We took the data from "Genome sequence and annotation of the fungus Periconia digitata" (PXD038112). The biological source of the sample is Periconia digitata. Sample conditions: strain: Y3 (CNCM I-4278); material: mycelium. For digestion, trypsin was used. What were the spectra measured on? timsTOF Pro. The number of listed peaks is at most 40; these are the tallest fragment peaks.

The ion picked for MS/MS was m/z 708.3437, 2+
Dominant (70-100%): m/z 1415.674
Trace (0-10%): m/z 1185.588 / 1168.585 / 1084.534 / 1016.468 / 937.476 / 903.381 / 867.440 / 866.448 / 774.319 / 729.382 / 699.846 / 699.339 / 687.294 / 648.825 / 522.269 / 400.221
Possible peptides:
#1 TETFAHSELPQR (confidence 0.99)
Modifications: none | Molecular formula: C61H94N18O21 | Backbone bonds with an ion: 8 of 11 | Organism: Periconia digitata | Observed mass: 1414.673 Da
Peaks accounted for:
y3	400.221
y11-H2O++	648.825
b6	687.294
p-H2O++	699.339
p-NH3++	699.846
y6	729.382
b7	774.319
y7	866.448
b8	903.381
y8	937.476
b9	1016.468
y9	1084.534
y10-NH3	1168.585
y10	1185.588
p	1415.674